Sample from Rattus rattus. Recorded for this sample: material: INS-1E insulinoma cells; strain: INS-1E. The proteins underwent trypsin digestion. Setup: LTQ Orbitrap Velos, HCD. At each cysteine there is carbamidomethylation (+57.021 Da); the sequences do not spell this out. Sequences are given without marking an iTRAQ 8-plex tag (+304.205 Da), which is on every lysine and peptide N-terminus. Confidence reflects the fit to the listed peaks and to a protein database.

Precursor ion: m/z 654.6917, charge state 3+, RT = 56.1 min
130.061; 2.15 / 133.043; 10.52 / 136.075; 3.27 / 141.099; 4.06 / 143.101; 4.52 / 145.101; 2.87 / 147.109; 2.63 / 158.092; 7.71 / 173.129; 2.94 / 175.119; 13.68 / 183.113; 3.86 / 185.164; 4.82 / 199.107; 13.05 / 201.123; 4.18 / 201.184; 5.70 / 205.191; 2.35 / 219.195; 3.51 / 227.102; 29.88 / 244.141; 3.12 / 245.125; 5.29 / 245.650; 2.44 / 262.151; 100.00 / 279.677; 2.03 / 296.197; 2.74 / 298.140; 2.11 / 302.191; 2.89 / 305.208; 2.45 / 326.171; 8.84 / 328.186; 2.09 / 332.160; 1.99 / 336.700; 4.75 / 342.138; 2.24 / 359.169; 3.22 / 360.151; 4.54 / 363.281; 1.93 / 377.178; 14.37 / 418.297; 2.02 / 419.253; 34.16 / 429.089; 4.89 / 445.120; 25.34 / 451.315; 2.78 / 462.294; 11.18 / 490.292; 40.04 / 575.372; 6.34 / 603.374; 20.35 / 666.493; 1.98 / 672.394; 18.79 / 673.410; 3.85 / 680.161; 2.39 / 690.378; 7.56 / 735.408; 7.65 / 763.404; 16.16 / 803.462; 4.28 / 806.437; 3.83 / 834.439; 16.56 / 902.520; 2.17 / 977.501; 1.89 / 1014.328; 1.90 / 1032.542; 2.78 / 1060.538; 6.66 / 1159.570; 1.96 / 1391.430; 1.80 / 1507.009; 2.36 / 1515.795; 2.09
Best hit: NALCAPEVISLIN[Deamidated]SR [very high]
PTMs: deamidation on N13; Elemental formula: C77[13C]7H144N23[15N]O27S; Error: -1.3 ppm; Intensity explained: 75%; Cleavages seen: 11 of 14; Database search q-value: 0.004; Precursor neutral mass: 1961.053 Da
Identified fragments:
175.119: y1
262.151: y2
377.178: y3
690.378: y6
803.462: y7
902.520: y8
419.253: b1
490.292: b2
603.374: b3
763.404: b4
834.439: b5
1060.538: b7
158.092: y1-NH3
244.141: y2-H2O
245.125: y2-NH3
359.169: y3-H2O
360.151: y3-NH3
462.294: a2
575.372: a3
735.408: a4
806.437: a5
1032.542: a7
173.129: IS-CO internal
183.113: IS-H2O internal
199.107: PE-CO internal
201.123: IS internal
227.102: PE internal
298.140: APE internal
326.171: PEV internal
133.043: C(cam) immonium
305.208: whole tag